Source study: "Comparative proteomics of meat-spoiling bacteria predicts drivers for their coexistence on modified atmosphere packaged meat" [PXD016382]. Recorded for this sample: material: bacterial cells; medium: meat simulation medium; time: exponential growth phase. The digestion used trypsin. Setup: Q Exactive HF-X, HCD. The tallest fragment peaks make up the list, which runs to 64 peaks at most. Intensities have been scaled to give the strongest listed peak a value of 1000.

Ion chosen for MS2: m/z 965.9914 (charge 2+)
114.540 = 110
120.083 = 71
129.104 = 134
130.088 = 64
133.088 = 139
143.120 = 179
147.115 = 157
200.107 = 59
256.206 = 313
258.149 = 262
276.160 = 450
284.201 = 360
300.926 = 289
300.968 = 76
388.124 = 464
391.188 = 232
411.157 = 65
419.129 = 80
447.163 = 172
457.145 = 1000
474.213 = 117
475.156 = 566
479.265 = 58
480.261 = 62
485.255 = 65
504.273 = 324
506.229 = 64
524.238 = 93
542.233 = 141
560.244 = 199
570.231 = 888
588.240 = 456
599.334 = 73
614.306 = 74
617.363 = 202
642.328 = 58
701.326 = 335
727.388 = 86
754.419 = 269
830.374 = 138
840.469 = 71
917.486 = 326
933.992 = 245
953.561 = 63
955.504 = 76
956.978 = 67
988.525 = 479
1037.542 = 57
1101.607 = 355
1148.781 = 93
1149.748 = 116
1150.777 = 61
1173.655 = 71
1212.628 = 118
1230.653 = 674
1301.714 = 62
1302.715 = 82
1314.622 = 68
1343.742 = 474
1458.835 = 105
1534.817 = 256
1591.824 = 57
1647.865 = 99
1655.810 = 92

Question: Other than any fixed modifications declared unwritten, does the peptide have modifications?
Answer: Yes, modified as follows: cyclisation to pyroglutamate on the N-terminus and oxidation on M3.

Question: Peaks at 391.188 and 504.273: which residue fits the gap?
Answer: The gap comes to 113.085. The residue that fits is leucine or isoleucine (L/I), residue mass 113.084.

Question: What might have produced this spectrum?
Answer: [Gln->pyro-Glu]-QEM[Oxidation]SLIELAYHILDEK 0.99

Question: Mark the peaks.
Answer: 129.104 is y1-H2O, 130.088 is y1-NH3, 147.115 is y1, 258.149 is y2-H2O, 276.160 is y2, 388.124 is b3, 391.188 is y3, 411.157 is b4-CH4SO, 447.163 is a4, 457.145 is b4-H2O, 475.156 is b4, 479.265 is int. HILD, 485.255 is int. LAYH, 504.273 is y4, 524.238 is b5-CH4SO, 560.244 is a5, 570.231 is b5-H2O, 588.240 is b5, 617.363 is y5, 701.326 is b6, 754.419 is y6, 830.374 is b7, 917.486 is y7, 933.992 is p-CH4SO^2+, 956.978 is p-H2O^2+, 988.525 is y8, 1101.607 is y9, 1230.653 is y10, 1314.622 is b11, 1343.742 is y11, 1591.824 is b14-CH4SO, 1655.810 is b14